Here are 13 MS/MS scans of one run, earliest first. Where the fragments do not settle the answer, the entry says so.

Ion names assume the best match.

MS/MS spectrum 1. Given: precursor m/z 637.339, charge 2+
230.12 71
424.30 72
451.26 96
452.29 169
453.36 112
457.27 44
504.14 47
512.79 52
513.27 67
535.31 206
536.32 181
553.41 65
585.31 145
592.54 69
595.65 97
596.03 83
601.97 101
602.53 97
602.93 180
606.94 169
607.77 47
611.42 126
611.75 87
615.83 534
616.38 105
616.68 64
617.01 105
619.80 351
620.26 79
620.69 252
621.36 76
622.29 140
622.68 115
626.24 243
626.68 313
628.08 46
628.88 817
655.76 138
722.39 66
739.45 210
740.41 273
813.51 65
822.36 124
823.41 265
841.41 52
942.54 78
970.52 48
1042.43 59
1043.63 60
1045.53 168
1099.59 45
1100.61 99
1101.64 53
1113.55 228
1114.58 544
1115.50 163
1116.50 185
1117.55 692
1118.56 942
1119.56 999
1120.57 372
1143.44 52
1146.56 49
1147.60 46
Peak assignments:
| m/z | ion |
|---|---|
| 822.36 | y8 |
| 452.29 | b1 |
| 553.41 | b2 |
| 739.45 | b4 |
| 1042.43 | b7 |
| 1099.59 | b8 |
| 592.54 | b3-H2O |
| 424.30 | a1 |
| 535.31 | y5 or b2-H2O |
Match: [TMTpro]-FTGETTTGR, fair, 70%

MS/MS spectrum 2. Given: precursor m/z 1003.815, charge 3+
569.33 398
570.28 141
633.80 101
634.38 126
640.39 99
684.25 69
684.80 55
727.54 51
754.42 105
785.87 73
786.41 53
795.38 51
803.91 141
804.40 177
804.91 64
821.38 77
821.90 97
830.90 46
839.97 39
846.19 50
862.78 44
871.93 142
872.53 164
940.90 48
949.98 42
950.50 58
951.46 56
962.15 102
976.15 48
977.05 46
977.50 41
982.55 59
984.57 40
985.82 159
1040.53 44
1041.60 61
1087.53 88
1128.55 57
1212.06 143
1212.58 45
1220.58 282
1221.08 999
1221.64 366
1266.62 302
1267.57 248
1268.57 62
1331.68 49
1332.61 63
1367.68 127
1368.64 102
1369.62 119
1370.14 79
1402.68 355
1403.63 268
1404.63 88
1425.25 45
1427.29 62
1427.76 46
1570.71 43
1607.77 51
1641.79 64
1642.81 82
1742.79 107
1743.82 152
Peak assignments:
| m/z | ion |
|---|---|
| 569.33 | y5 |
| 640.39 | y6 |
| 754.42 | y7 |
| 1040.53 | y11 |
| 1266.62 | y13 |
| 633.80 | y13++ |
| 1367.68 | y14 |
| 803.91 | y17++ |
| 727.54 | b4 |
| 1331.68 | b12 |
| 1402.68 | b13 |
| 1570.71 | b15 |
| 785.87 | b15++ |
| 1641.79 | b16 |
| 821.38 | b16++ |
| 1742.79 | b17 |
| 871.93 | b17++ |
| 1220.58 | b25++ |
| 1369.62 | b28++ |
| 1212.06 | b25-H2O++ or b25-NH3++ |
| 570.28 | y5 M+1 |
| 1267.57 | y13 M+1 |
| 1368.64 | y14 M+1 |
| 1403.63 | b13 M+1 |
Match: [TMTpro]-FAGFGGSGGSSDAPAATPEGSAANAPEAPR selected as M+1, good, 85%

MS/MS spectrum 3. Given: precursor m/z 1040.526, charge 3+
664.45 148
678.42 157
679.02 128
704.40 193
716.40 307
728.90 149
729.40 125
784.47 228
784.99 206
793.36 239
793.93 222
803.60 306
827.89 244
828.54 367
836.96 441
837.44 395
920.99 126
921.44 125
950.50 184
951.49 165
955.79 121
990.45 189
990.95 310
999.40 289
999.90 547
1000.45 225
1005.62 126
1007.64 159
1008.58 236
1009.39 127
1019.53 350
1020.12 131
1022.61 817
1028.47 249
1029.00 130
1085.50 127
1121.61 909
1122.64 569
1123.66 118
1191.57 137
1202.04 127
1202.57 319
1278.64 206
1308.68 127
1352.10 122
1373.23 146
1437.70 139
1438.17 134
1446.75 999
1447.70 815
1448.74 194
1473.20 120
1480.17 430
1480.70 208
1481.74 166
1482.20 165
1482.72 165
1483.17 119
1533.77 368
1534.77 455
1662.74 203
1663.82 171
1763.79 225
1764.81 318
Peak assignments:
| m/z | ion |
|---|---|
| 716.40 | y6 |
| 1019.53 | y9 |
| 1191.57 | y11 |
| 1278.64 | y12 |
| 1446.75 | y14 |
| 1533.77 | y15 |
| 1662.74 | y16 |
| 1763.79 | y17 |
| 999.90 | y19++ |
| 704.40 | b4 |
| 803.60 | b5 |
| 950.50 | b6 |
| 1007.64 | b7 |
| 1121.61 | b8 |
| 678.42 | b10++ |
| 728.90 | b11++ |
| 793.36 | b12++ |
| 836.96 | b13++ |
| 920.99 | b15++ |
| 1202.57 | b21++ |
| 1437.70 | b25++ |
| 1473.20 | b26++ |
| 1122.64 | b8 M+1 |
| 1447.70 | y14 M+1 |
| 1663.82 | y16 M+1 |
Match: [TMTpro]-LTGQVFGNPHTESPASTASTDLVEEAR selected as M+1, tentative, 60% / [TMTpro]-LTGQVFGN[Deamidated]PHTESPASTASTDLVEEAR, tentative, 40%
A deamidated peptide is hard to tell from a heavier isotope of the unmodified one.

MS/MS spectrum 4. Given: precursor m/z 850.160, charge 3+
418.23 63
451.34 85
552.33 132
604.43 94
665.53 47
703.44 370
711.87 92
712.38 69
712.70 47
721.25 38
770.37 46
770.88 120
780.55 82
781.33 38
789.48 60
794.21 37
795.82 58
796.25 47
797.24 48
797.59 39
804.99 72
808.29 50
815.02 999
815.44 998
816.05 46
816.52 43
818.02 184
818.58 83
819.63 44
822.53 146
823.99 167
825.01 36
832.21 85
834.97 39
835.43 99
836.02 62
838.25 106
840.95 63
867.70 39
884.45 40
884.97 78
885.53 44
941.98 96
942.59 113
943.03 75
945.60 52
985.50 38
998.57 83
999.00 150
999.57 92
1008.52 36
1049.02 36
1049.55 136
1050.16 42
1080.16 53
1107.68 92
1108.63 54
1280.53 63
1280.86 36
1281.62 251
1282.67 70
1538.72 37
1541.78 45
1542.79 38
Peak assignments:
| m/z | ion |
|---|---|
| 451.34 | y1 |
| 552.33 | y2 |
| 665.53 | y3 |
| 780.55 | y4 |
| 1008.52 | y6 |
| 1107.68 | y7 |
| 818.58 | y12++ |
| 770.88 | b12++ |
| 835.43 | b13++ |
| 941.98 | b15++ |
| 999.00 | b16++ |
| 1049.55 | b17++ |
| 711.87 | b11-H2O++ |
| 1108.63 | y7 M+1 |
Match: [TMTpro]-ALHSQAQLTSVVEVDITK[TMTpro] selected as M+1, good, 85%

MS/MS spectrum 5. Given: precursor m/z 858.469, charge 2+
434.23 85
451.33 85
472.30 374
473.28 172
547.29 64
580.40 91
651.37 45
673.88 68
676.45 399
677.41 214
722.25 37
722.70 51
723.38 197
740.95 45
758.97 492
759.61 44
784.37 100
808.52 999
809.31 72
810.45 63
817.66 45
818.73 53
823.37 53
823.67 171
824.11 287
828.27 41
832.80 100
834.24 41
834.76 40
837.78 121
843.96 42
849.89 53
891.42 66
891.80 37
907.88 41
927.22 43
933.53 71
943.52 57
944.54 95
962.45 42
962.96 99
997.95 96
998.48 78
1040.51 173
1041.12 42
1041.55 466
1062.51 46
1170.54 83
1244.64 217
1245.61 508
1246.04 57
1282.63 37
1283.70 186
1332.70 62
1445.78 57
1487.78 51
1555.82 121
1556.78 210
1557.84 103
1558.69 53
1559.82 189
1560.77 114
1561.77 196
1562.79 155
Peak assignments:
| m/z | ion |
|---|---|
| 472.30 | y4 |
| 1040.51 | y9 |
| 1282.63 | y11 |
| 434.23 | b1 |
| 547.29 | b2 |
| 676.45 | b3 |
| 1244.64 | b8 |
| 677.41 | b3 M+1 |
Match: [TMTpro]-ELEPGLWDSPLR, speculative, 30%

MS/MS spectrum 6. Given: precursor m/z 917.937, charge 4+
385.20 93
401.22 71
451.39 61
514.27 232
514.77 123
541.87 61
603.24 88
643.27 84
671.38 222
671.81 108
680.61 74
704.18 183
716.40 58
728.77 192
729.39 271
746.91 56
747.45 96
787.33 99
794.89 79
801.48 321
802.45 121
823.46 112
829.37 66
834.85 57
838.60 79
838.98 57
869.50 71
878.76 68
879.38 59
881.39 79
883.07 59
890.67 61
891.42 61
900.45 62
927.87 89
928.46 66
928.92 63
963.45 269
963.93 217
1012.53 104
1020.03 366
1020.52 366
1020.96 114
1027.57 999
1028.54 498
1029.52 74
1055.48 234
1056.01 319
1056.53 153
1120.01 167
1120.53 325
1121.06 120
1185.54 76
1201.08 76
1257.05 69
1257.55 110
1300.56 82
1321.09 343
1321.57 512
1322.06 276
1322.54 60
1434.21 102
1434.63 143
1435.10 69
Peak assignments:
| m/z | ion |
|---|---|
| 385.20 | y3 |
| 704.18 | y6 |
| 801.48 | y7 |
| 401.22 | y7++ |
| 1027.57 | y9 |
| 514.27 | y9++ |
| 541.87 | b7++ |
| 671.38 | b9++ |
| 728.77 | b10++ |
| 834.85 | b12++ |
| 927.87 | b14++ |
| 963.45 | b15++ |
| 1020.03 | b16++ |
| 1056.01 | b17++ |
| 1120.53 | b18++ |
| 1257.55 | b21++ |
| 1321.57 | b22++ |
| 1434.63 | b24++ |
| 802.45 | y7 M+1 |
| 1028.54 | y9 M+1 |
Match: [TMTpro]-RGAYGSWC[Carbamidomethyl]VDPDSVALAEC[Carbamidomethyl]GGQPEPFGDPLR selected as M+1, firm, 98%

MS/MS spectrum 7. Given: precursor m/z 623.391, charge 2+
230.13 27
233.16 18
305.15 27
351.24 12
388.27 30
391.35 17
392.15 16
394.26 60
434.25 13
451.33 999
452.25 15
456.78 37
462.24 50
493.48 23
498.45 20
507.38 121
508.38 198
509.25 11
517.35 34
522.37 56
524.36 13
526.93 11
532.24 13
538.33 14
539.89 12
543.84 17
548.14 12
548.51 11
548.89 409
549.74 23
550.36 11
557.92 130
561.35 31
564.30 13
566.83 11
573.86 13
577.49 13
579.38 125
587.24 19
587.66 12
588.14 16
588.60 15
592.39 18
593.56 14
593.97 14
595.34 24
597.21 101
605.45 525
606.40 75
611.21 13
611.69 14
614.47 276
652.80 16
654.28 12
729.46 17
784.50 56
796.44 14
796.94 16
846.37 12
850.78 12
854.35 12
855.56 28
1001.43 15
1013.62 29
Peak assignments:
| m/z | ion |
|---|---|
| 462.24 | y5 |
| 561.35 | y6 |
| 517.35 | b2 |
| 784.50 | b5 |
| 855.56 | b6 |
| 1013.62 | b8 |
Match: [TMTpro]-LVPAVAGTTL, fair, 80%

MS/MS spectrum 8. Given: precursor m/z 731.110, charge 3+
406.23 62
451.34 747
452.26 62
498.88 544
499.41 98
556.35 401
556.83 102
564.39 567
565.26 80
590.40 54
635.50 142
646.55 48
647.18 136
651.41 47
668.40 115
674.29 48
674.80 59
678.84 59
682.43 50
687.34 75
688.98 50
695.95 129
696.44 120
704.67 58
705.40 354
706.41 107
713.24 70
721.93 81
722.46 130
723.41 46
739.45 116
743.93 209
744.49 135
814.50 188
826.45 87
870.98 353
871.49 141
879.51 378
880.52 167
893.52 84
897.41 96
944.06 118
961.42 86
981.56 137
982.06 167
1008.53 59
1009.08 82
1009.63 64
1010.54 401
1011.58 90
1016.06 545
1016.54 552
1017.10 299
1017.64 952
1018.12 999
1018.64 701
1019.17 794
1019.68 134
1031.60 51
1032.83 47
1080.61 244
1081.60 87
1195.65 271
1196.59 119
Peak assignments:
| m/z | ion |
|---|---|
| 451.34 | y1 |
| 564.39 | y2 |
| 498.88 | y3++ |
| 556.35 | y4++ |
| 743.93 | y7++ |
| 893.52 | y10++ |
| 406.23 | b1 |
| 590.40 | b3 |
| 705.40 | b4 |
| 1080.61 | b7 |
| 1195.65 | b8 |
| 814.50 | b9++ |
| 870.98 | b10++ |
| 452.26 | y1 M+1 |
| 565.26 | y2 M+1 |
| 706.41 | b4 M+1 |
| 1081.60 | b7 M+1 |
| 1196.59 | b8 M+1 |
Match: [TMTpro]-TLADIFN[Deamidated]DK[TMTpro]IK[TMTpro], firm, 98%

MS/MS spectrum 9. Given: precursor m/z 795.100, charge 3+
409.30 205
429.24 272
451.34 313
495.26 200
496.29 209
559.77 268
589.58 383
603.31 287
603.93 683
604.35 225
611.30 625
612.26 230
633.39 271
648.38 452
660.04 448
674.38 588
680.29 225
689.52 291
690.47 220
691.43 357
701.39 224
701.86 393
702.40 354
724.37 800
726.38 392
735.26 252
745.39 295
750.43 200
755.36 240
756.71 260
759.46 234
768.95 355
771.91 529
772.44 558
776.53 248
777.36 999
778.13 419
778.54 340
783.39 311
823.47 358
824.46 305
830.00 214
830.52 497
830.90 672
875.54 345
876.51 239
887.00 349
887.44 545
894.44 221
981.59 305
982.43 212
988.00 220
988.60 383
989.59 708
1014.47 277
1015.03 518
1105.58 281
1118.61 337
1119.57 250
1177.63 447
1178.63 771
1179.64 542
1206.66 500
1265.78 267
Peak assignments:
| m/z | ion |
|---|---|
| 409.30 | y3 |
| 496.29 | y4 |
| 611.30 | y5 |
| 724.37 | y6 |
| 823.47 | y7 |
| 894.44 | y8 |
| 981.59 | y9 |
| 1177.63 | y11 |
| 589.58 | y11++ |
| 689.52 | b4 |
| 776.53 | b5 |
| 875.54 | b6 |
| 989.59 | b8 |
| 495.26 | b8++ |
| 1118.61 | b9 |
| 603.31 | b10++ |
| 701.86 | b12++ |
| 830.00 | b15++ |
| 887.00 | b16++ |
| 988.00 | b18++ |
| 745.39 | b13++ or y15-H2O++ |
| 612.26 | y5 M+1 |
| 982.43 | y9 M+1 |
| 1119.57 | b9 M+1 |
Match: [TMTpro]-LSALSVGGESPVSAVLDSAYR selected as M+1, firm, 99%

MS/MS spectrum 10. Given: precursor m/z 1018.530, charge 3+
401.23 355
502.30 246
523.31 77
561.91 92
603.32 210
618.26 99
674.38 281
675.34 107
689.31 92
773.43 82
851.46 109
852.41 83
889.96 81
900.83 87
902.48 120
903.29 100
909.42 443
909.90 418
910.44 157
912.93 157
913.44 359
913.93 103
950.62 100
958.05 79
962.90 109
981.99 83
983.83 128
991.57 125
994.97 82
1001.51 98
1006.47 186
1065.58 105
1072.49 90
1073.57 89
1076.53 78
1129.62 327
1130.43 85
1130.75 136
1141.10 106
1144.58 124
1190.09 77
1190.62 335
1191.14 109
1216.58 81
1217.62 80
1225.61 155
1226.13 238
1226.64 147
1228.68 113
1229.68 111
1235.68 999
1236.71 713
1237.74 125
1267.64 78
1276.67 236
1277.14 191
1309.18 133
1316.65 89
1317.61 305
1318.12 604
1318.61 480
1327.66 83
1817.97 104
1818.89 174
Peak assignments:
| m/z | ion |
|---|---|
| 401.23 | y3 |
| 502.30 | y4 |
| 603.32 | y5 |
| 674.38 | y6 |
| 773.43 | y7 |
| 902.48 | y8 |
| 1072.49 | y10 |
| 1129.62 | y11 |
| 1228.68 | y12 |
| 1818.89 | y17 |
| 909.90 | y17++ |
| 994.97 | y19++ |
| 523.31 | b2 |
| 851.46 | b5 |
| 950.62 | b6 |
| 1065.58 | b7 |
| 561.91 | b8++ |
| 1235.68 | b9 |
| 913.44 | b14++ |
| 962.90 | b15++ |
| 991.57 | b16++ |
| 1076.53 | b18++ |
| 1141.10 | b19++ |
| 1190.62 | b20++ |
| 1226.13 | b21++ |
| 1276.67 | b22++ |
| 1327.66 | b23++ |
| 1267.64 | b22-H2O++ |
| 1318.12 | b23-H2O++ |
| 675.34 | y6 M+1 |
| 1130.43 | y11 M+1 |
| 1236.71 | b9 M+1 |
Match: [TMTpro]-FASLQVDGLPC[Carbamidomethyl]FN[Deamidated]AVGGLEVATTPER, good, 85%

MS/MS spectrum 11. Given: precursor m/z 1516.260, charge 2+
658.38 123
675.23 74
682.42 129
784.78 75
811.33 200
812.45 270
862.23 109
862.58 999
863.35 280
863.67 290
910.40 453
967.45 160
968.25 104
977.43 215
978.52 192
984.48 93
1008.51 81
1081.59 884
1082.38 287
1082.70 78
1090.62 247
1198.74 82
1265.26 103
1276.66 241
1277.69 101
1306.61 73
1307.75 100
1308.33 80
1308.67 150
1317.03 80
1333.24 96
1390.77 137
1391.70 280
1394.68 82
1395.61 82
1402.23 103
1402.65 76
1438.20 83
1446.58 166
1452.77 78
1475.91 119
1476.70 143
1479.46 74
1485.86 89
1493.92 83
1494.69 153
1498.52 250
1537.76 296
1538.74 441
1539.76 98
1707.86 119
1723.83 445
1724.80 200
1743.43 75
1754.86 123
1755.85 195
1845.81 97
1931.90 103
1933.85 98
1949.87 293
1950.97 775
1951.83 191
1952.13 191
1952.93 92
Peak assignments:
| m/z | ion |
|---|---|
| 658.38 | y6 |
| 977.43 | y9 |
| 1090.62 | y10 |
| 1276.66 | y12 |
| 1390.77 | y13 |
| 1537.76 | y14 |
| 1723.83 | y16 |
| 1949.87 | y18 |
| 682.42 | b3 |
| 811.33 | b4 |
| 910.40 | b5 |
| 967.45 | b6 |
| 1081.59 | b7 |
| 1307.75 | b9 |
| 1394.68 | b10 |
| 1754.86 | b13 |
| 1931.90 | y18-H2O |
| 1476.70 | b11-NH3 |
| 862.58 | y8 or y16++ |
| 1277.69 | y12 M+1 |
| 1395.61 | b10 M+1 |
| 1724.80 | y16 M+1 |
Match: [TMTpro]-TEFEVGNPESVFNGEIDGFLEAGIR selected as M+1, tentative, 55% / [TMTpro]-TEFEVGNPESVFN[Deamidated]GEIDGFLEAGIR, tentative, 45%
A deamidated peptide is hard to tell from a heavier isotope of the unmodified one.

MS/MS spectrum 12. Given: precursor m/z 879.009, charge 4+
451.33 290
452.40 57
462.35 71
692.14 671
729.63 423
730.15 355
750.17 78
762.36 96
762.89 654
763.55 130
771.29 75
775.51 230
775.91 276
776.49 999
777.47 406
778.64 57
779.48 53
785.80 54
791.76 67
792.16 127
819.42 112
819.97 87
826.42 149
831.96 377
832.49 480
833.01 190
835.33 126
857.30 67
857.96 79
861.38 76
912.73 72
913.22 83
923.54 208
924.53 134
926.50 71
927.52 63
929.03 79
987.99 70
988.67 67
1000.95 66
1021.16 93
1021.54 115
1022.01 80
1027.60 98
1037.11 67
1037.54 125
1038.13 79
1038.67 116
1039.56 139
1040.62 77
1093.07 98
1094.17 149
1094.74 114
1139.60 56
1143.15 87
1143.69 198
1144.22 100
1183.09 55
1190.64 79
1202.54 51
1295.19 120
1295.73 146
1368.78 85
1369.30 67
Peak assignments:
| m/z | ion |
|---|---|
| 451.33 | y1 |
| 776.49 | y4 |
| 923.54 | y5 |
| 462.35 | y5++ |
| 1139.60 | y7 |
| 775.51 | b9++ |
| 832.49 | b10++ |
| 1037.54 | b14++ |
| 1295.19 | b19++ |
| 1021.54 | y6-NH3 |
| 1190.64 | b6-H2O |
| 1143.15 | b16++ or y18-H2O++ |
| 452.40 | y1 M+1 |
| 777.47 | y4 M+1 |
| 924.53 | y5 M+1 |
Match: [TMTpro]-AEK[TMTpro]N[Deamidated]GVELVLPVDVLVSTDFPDLK[TMTpro] selected as M+2, fair, 65%

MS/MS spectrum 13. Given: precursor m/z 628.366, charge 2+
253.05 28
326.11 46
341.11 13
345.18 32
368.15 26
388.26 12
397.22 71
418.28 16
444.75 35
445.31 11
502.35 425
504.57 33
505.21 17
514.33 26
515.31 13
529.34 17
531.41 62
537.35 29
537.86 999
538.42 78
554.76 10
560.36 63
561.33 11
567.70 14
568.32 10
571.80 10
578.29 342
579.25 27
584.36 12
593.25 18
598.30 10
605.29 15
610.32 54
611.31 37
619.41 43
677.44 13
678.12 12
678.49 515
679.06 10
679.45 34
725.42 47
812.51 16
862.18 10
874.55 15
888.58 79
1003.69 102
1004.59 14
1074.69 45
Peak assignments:
| m/z | ion |
|---|---|
| 253.05 | y2 |
| 368.15 | y3 |
| 578.29 | y5 |
| 725.42 | y6 |
| 531.41 | b2 |
| 678.49 | b3 |
| 888.58 | b5 |
| 1003.69 | b6 |
| 1074.69 | b7 |
| 560.36 | y5-H2O |
| 619.41 | precursor-H2O++ |
| 561.33 | y5-H2O M+1 |
| 579.25 | y5 M+1 |
| 1004.59 | b6 M+1 |
Match: [TMTpro]-LLFPLDAY, firm, 99%

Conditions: Species of origin: Streptomyces formicae. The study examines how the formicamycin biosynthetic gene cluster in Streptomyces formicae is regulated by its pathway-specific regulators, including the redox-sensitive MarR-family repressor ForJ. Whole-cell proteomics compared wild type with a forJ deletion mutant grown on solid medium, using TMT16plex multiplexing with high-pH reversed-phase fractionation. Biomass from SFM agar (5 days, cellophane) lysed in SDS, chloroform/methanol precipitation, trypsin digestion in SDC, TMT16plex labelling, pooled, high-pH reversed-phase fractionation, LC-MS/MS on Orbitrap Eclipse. Sample conditions: material: whole-cell biomass; medium: SFM agar; time: 5 days growth. Proteolysis was carried out with trypsin. Mass spectrometer: Orbitrap Eclipse. Fragmentation method: CID. MS2 resolution: low (0.5 m/z tolerance).